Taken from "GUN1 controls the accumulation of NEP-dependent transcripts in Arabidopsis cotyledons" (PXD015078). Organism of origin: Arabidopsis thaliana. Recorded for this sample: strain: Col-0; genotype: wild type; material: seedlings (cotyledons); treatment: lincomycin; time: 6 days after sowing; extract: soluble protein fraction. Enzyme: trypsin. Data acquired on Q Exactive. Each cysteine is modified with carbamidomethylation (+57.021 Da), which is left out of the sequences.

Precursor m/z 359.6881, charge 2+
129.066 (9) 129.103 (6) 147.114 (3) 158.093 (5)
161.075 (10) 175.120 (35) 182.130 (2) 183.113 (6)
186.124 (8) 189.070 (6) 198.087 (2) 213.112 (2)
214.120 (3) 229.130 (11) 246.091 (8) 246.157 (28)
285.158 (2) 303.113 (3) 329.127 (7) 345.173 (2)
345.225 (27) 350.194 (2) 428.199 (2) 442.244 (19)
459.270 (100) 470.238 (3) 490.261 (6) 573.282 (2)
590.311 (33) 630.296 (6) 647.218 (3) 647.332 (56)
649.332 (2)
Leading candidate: AGMNVAR
Conf.: 0.99
Monoisotopic mass: 717.3592 Da; Mass error: +3.4 ppm; Explained intensity: 87%; Stretches of unproven order: none
Assignments: 129.07 [b2], 158.09 [y1-NH3], 161.08 [int. GM-CO], 175.12 [y1], 186.12 [int. NV-CO], 189.07 [int. GM], 214.12 [int. NV], 229.13 [y2-NH3], 246.09 [int. MN], 246.16 [y2], 285.16 [int. NVA], 303.11 [int. GMN], 345.23 [y3], 442.24 [y4-NH3], 459.27 [y4], 573.28 [y5-NH3], 590.31 [y5], 647.33 [y6]